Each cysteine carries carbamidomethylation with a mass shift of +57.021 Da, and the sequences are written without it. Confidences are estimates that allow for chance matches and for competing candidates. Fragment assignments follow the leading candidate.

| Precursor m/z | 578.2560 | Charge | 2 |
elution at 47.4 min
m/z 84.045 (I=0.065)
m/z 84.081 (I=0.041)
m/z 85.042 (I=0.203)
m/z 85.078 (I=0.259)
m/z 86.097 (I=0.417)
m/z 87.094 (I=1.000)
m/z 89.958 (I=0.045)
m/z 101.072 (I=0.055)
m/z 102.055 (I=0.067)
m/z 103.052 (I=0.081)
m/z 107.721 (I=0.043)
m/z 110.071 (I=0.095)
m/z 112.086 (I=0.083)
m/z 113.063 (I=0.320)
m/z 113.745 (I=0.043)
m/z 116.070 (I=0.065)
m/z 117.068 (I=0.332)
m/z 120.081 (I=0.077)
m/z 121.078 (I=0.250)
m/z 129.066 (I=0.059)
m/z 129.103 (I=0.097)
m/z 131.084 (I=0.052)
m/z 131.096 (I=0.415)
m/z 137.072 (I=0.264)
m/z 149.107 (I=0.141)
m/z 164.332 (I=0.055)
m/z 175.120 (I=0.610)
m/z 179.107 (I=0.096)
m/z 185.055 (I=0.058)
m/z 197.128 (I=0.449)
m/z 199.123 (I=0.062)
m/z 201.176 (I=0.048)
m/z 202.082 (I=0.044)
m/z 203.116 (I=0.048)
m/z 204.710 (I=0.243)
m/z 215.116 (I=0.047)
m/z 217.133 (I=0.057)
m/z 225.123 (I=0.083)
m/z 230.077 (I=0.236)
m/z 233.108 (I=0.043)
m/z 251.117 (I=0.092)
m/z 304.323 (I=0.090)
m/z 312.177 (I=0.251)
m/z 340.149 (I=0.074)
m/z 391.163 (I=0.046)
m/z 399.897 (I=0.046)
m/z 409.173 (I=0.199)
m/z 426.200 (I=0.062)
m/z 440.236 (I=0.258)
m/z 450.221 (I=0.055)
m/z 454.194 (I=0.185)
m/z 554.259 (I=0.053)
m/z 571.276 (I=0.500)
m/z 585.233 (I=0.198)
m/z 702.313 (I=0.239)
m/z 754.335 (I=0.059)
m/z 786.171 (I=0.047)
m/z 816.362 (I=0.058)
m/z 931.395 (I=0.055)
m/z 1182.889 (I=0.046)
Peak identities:
y(1) +R: 175.120
y(2) +H: 312.177
y(3) +Q: 440.236
y(4) +M: 571.276
y(5) +M: 702.313
y(6) +N: 816.362
b(2) +(pyro)-QI: 225.123
b(3) +D: 340.149
b(4) +N: 454.194
b(5) +M: 585.233
a(1): 84.045
a(2): 197.128
a(4): 426.200
imm. L/I: 86.097
imm. Q: 101.072
imm. H: 110.071
imm. R-NH3: 112.086
Assignment: (pyro)-QIDNMMQHR
Estimated confidence: 99%
PTMs: cyclisation to pyroglutamate on the N-terminus; Molecular formula: C46H74N16O15S2; Precursor error: +1.2 ppm; Bonds covered: 7 of 8; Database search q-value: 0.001; Protein match: Plugin (AGAP009368, D2K8K7); Protein positions: 251-259; Residues whose order the peaks leave open: Q1-I2

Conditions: Organism: Anopheles gambiae str. PEST. Recorded for this sample: material: female atrium (lower reproductive tract); treatment: mated to unlabelled male; time: 24 hours post-mating; extract: pellet (insoluble fraction). The enzyme used for digestion was trypsin. Instrument = Q Exactive HF; fragmentation = HCD.